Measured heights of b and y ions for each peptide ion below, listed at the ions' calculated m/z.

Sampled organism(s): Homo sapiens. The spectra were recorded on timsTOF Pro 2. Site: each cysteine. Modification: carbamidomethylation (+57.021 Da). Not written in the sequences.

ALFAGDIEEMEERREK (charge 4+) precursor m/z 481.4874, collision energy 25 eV
<peaks>
332.197; 54.83 [b3]
553.767; 88.13 [y8 2+]
618.288; 100.00 [y9 2+]
732.343; 62.94 [y11 2+]
760.854; 94.09 [y12 2+]
796.373; 74.07 [y13 2+]
1520.701; 7.41 [y12]
</peaks>

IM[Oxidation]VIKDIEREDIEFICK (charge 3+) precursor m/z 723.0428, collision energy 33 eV
<peaks>
261.127; 47.36 [b2]
307.143; 17.10 [y2]
360.195; 36.84 [b3]
420.228; 39.04 [y3]
567.296; 21.92 [y4]
605.300; 29.39 [y9 2+]
679.853; 46.48 [b11 2+]
716.401; 29.83 [b6]
726.364; 60.11 [y11 2+]
783.877; 64.89 [y12 2+]
800.916; 35.52 [b13 2+]
809.423; 16.22 [y6]
847.925; 88.13 [y13 2+]
874.450; 45.17 [b14 2+]
904.467; 35.96 [y14 2+]
930.992; 43.85 [b15 2+]
954.001; 100.00 [y15 2+]
958.528; 58.35 [b8]
1053.492; 14.04 [y8]
</peaks>

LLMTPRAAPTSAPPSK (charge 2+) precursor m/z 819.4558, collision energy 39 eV
<peaks>
428.250; 39.33 [y4]
499.287; 71.92 [y5]
783.455; 100.00 [b7]
854.492; 83.15 [b8]
1052.592; 39.33 [b10]
1139.624; 69.68 [b11]
1210.661; 64.06 [b12]
</peaks>

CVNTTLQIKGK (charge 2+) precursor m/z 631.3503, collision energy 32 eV
<peaks>
260.106; 45.58 [b2]
332.229; 72.56 [y3]
445.313; 42.80 [y4]
475.197; 24.18 [b4]
573.372; 33.03 [y5]
576.245; 21.86 [b5]
686.456; 53.03 [y6]
689.329; 27.91 [b6]
787.504; 30.69 [y7]
817.387; 29.76 [b7]
888.551; 38.13 [y8]
930.471; 18.14 [b8]
1002.594; 100.00 [y9]
1058.566; 31.62 [b9]
1101.663; 20.47 [y10]
</peaks>

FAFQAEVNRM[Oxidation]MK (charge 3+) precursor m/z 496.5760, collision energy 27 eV
<peaks>
497.744; 44.43 [y8 2+]
561.773; 48.61 [y9 2+]
635.308; 44.90 [y10 2+]
670.826; 100.00 [y11 2+]
695.333; 27.78 [y5]
794.401; 43.53 [y6]
923.444; 15.28 [y7]
994.481; 13.89 [y8]
1122.539; 9.72 [y9]
</peaks>

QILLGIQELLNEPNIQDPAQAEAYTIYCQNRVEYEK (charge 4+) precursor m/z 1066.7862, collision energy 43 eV
<peaks>
242.150; 6.29 [b2]
355.234; 100.00 [b3]
439.219; 37.15 [y3]
468.318; 20.00 [b4]
525.340; 44.02 [b5]
568.261; 43.45 [y4]
638.424; 80.57 [b6]
667.330; 44.02 [y5]
766.482; 64.59 [b7]
801.883; 77.15 [y12 2+]
895.525; 77.15 [b8]
918.933; 56.58 [y14 2+]
937.474; 47.44 [y7]
1008.609; 33.15 [b9]
1018.973; 34.31 [y16 2+]
1083.002; 6.29 [y17 2+]
1118.521; 11.43 [y18 2+]
1121.693; 56.58 [b10]
1167.047; 88.61 [y19 2+]
1224.560; 71.46 [y20 2+]
1225.563; 58.29 [y9]
1235.736; 50.32 [b11]
1288.590; 69.18 [y21 2+]
1345.132; 57.72 [y22 2+]
1364.778; 42.88 [b12]
1402.153; 29.73 [y23 2+]
1450.680; 74.88 [y24 2+]
1515.201; 10.86 [y25 2+]
1572.222; 41.17 [y26 2+]
1575.874; 12.00 [b14]
</peaks>

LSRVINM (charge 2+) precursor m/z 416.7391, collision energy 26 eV
<peaks>
264.101; 63.82 [y2]
357.224; 50.00 [b3]
456.293; 69.53 [b4]
569.377; 100.00 [b5]
632.355; 74.76 [y5]
683.420; 90.48 [b6]
719.387; 10.00 [y6]
</peaks>

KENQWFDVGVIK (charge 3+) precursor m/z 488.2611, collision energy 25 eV
<peaks>
343.666; 40.31 [b5 2+]
416.287; 100.00 [y4]
500.246; 23.97 [b4]
515.355; 36.74 [y5]
603.319; 64.31 [y10 2+]
630.382; 51.03 [y6]
686.326; 45.41 [b5]
777.451; 42.36 [y7]
948.421; 14.28 [b7]
1047.489; 15.82 [b8]
</peaks>

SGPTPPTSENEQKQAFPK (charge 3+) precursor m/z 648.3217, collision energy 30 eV
<peaks>
244.166; 6.28 [y2]
343.161; 21.03 [b4]
423.745; 16.64 [y7 2+]
440.214; 20.73 [b5]
462.271; 11.77 [y4]
545.288; 13.82 [y9 2+]
590.330; 19.78 [y5]
653.325; 6.91 [y11 2+]
703.849; 19.47 [y12 2+]
752.376; 20.57 [y13 2+]
776.866; 19.31 [b15 2+]
800.902; 100.00 [y14 2+]
846.483; 16.32 [y7]
850.400; 9.89 [b16 2+]
975.526; 8.48 [y8]
1218.611; 5.02 [y10]
1406.691; 7.85 [y12]
</peaks>